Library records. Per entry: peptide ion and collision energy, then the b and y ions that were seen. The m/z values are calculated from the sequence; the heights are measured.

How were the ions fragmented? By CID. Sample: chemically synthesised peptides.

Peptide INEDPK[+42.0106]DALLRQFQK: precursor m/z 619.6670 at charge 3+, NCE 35
Peak: 228.134 / 8 [b2]
Peak: 357.177 / 4 [b3]
Peak: 463.217 / 3 [b8²⁺]
Peak: 472.204 / 5 [b4]
Peak: 502.306 / 5 [y8²⁺]
Peak: 559.819 / 2 [y9²⁺]
Peak: 644.872 / 2 [y10²⁺]
Peak: 693.399 / 71 [y11²⁺]
Peak: 750.912 / 40 [y12²⁺]
Peak: 815.433 / 100 [y13²⁺]
Peak: 854.389 / 4 [b7]
Peak: 855.944 / 2 [b14²⁺]
Peak: 872.455 / 53 [y14²⁺]
Peak: 1003.605 / 1 [y8]

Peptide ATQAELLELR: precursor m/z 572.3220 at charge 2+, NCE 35
Peak: 173.092 / 2 [b2]
Peak: 175.119 / 7 [y1]
Peak: 288.203 / 40 [y2]
Peak: 301.151 / 10 [b3]
Peak: 372.188 / 22 [b4]
Peak: 417.246 / 100 [y3]
Peak: 486.280 / 84 [y8²⁺]
Peak: 501.230 / 25 [b5]
Peak: 530.330 / 75 [y4]
Peak: 536.803 / 11 [y9²⁺]
Peak: 614.314 / 36 [b6]
Peak: 643.414 / 53 [y5]
Peak: 727.398 / 59 [b7]
Peak: 772.456 / 54 [y6]
Peak: 843.493 / 69 [y7]
Peak: 856.441 / 28 [b8]
Peak: 969.525 / 20 [b9]
Peak: 971.552 / 20 [y8]

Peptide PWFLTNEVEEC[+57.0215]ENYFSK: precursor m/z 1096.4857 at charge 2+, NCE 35
Peak: 381.213 / 14 [y3]
Peak: 431.208 / 30 [b3]
Peak: 544.277 / 27 [y4]
Peak: 645.340 / 13 [b5]
Peak: 658.320 / 19 [y5]
Peak: 759.382 / 11 [b6]
Peak: 774.320 / 1 [y12²⁺]
Peak: 787.362 / 17 [y6]
Peak: 824.843 / 2 [y13²⁺]
Peak: 881.385 / 2 [y14²⁺]
Peak: 888.425 / 24 [b7]
Peak: 947.393 / 56 [y7]
Peak: 954.920 / 10 [y15²⁺]
Peak: 987.493 / 24 [b8]
Peak: 1047.959 / 13 [y16²⁺]
Peak: 1076.435 / 46 [y8]
Peak: 1116.536 / 14 [b9]
Peak: 1205.478 / 100 [y9]
Peak: 1245.579 / 21 [b10]
Peak: 1304.546 / 67 [y10]
Peak: 1405.609 / 4 [b11]
Peak: 1433.589 / 25 [y11]
Peak: 1534.652 / 10 [b12]
Peak: 1547.632 / 44 [y12]
Peak: 1648.680 / 54 [y13]
Peak: 1761.764 / 20 [y14]
Peak: 1811.758 / 9 [b14]
Peak: 1908.832 / 18 [y15]
Peak: 1958.827 / 5 [b15]

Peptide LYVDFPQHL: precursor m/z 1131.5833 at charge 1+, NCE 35
Peak: 376.223 / 2 [b3]
Peak: 397.219 / 3 [y3]
Peak: 491.250 / 1 [b4]
Peak: 494.272 / 97 [y4]
Peak: 638.318 / 8 [b5]
Peak: 641.341 / 97 [y5]
Peak: 735.371 / 3 [b6]
Peak: 756.367 / 27 [y6]
Peak: 855.436 / 19 [y7]
Peak: 863.430 / 11 [b7]
Peak: 1000.489 / 100 [b8]
Peak: 1018.499 / 26 [y8]

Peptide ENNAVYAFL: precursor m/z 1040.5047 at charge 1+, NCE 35
Peak: 429.173 / 4 [b4]
Peak: 513.271 / 6 [y4]
Peak: 528.241 / 21 [b5]
Peak: 612.339 / 6 [y5]
Peak: 683.376 / 2 [y6]
Peak: 691.305 / 11 [b6]
Peak: 762.342 / 36 [b7]
Peak: 797.419 / 1 [y7]
Peak: 909.410 / 100 [b8]

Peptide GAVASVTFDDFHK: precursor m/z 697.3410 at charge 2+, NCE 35
Peak: 228.134 / 6 [b3]
Peak: 284.172 / 3 [y2]
Peak: 299.171 / 6 [b4]
Peak: 386.203 / 5 [b5]
Peak: 431.240 / 7 [y3]
Peak: 455.209 / 2 [y7²⁺]
Peak: 485.272 / 6 [b6]
Peak: 504.743 / 2 [y8²⁺]
Peak: 546.267 / 16 [y4]
Peak: 548.259 / 11 [y9²⁺]
Peak: 583.777 / 40 [y10²⁺]
Peak: 586.320 / 5 [b7]
Peak: 624.288 / 7 [b12²⁺]
Peak: 633.312 / 21 [y11²⁺]
Peak: 661.294 / 19 [y5]
Peak: 668.830 / 6 [y12²⁺]
Peak: 808.362 / 37 [y6]
Peak: 848.415 / 4 [b9]
Peak: 909.410 / 100 [y7]
Peak: 963.442 / 4 [b10]
Peak: 1008.479 / 30 [y8]
Peak: 1095.510 / 40 [y9]
Peak: 1110.510 / 1 [b11]
Peak: 1166.548 / 32 [y10]
Peak: 1247.569 / 13 [b12]
Peak: 1265.616 / 2 [y11]

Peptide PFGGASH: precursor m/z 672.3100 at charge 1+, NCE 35
Peak: 243.109 / 26 [y2]
Peak: 245.128 / 2 [b2]
Peak: 302.150 / 10 [b3]
Peak: 314.146 / 9 [y3]
Peak: 359.171 / 7 [b4]
Peak: 371.167 / 15 [y4]
Peak: 428.189 / 73 [y5]
Peak: 430.208 / 50 [b5]
Peak: 517.241 / 100 [b6]
Peak: 575.257 / 24 [y6]

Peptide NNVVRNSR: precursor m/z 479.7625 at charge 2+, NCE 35
Peak: 175.119 / 44 [y1]
Peak: 229.093 / 100 [b2]
Peak: 262.151 / 29 [y2]
Peak: 266.651 / 12 [y4²⁺]
Peak: 316.185 / 18 [y5²⁺]
Peak: 328.162 / 85 [b3]
Peak: 349.191 / 15 [b6²⁺]
Peak: 365.720 / 59 [y6²⁺]
Peak: 376.194 / 82 [y3]
Peak: 392.707 / 12 [b7²⁺]
Peak: 422.741 / 32 [y7²⁺]
Peak: 427.230 / 29 [b4]
Peak: 532.295 / 15 [y4]
Peak: 583.331 / 24 [b5]
Peak: 631.363 / 24 [y5]
Peak: 697.374 / 24 [b6]
Peak: 730.432 / 26 [y6]
Peak: 784.406 / 56 [b7]
Peak: 844.475 / 6 [y7]

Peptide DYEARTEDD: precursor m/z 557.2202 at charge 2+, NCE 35
Peak: 249.072 / 27 [y2]
Peak: 279.098 / 44 [b2]
Peak: 378.114 / 4 [y3]
Peak: 408.140 / 28 [b3]
Peak: 418.175 / 6 [y7²⁺]
Peak: 433.188 / 6 [b7²⁺]
Peak: 479.162 / 36 [y4]
Peak: 490.701 / 67 [b8²⁺]
Peak: 499.707 / 23 [y8²⁺]
Peak: 635.263 / 61 [y5]
Peak: 706.300 / 71 [y6]
Peak: 736.326 / 13 [b6]
Peak: 835.343 / 100 [y7]
Peak: 865.369 / 59 [b7]
Peak: 980.396 / 13 [b8]

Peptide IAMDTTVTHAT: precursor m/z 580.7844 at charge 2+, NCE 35
Peak: 185.128 / 18 [b2]
Peak: 191.103 / 3 [y2]
Peak: 316.169 / 6 [b3]
Peak: 328.162 / 9 [y3]
Peak: 429.209 / 34 [y4]
Peak: 431.196 / 16 [b4]
Peak: 485.737 / 16 [b9²⁺]
Peak: 488.724 / 42 [y9²⁺]
Peak: 521.255 / 94 [b10²⁺]
Peak: 524.242 / 8 [y10²⁺]
Peak: 528.278 / 25 [y5]
Peak: 532.244 / 22 [b5]
Peak: 629.325 / 29 [y6]
Peak: 633.291 / 9 [b6]
Peak: 730.373 / 37 [y7]
Peak: 732.360 / 15 [b7]
Peak: 833.407 / 4 [b8]
Peak: 845.400 / 53 [y8]
Peak: 970.466 / 14 [b9]
Peak: 976.440 / 100 [y9]
Peak: 1041.503 / 8 [b10]
Peak: 1047.478 / 18 [y10]